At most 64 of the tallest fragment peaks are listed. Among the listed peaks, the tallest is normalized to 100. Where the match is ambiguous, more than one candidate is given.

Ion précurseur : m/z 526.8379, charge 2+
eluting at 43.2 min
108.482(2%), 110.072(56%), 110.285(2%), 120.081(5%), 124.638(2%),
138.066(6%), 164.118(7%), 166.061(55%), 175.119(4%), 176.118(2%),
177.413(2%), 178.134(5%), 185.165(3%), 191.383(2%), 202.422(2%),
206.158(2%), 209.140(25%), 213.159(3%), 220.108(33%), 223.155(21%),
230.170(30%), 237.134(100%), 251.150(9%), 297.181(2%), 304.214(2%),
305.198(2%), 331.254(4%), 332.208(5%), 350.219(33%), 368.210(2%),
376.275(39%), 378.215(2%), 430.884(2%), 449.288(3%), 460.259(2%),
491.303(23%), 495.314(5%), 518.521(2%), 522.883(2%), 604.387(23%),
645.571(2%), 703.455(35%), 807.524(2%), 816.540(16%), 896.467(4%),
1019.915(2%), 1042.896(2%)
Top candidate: VHIVIDK[TMT6plex]
Match confidence: almost certain
Chemical formula: C46[13C]4H86N11[15N]O12
Calculated monoisotopic mass: 1051.6593 Da
Error: +1.9 ppm
Explained intensity: 72%
Backbone bonds with an ion: 5 of 6
Protein match: Titin (Q28633)
Precursor neutral mass: 1051.661 Da
Ion assignments: 237.134 b(2), 110.072 imm H, 376.275 y(1), 703.455 y(4), 350.219 b(3), 230.170 intact tag, 209.140 a(2), 604.387 y(3), 491.303 y(2), 223.155 HI-CO internal, 816.540 y(5), 251.150 HI internal, 332.208 b(3)-H2O, 185.165 IV-CO internal, 213.159 IV internal, 449.288 b(4)

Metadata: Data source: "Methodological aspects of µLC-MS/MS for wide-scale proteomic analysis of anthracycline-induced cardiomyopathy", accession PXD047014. Organism of origin: Oryctolagus cuniculus. Recorded for this sample: strain: New Zealand White; material: left ventricular myocardium; tmt channels: daunorubicin-treated and saline control, 3 animals each. The proteins were cleaved with trypsin. Instrument used: Q Exactive. Fragmentation used: HCD.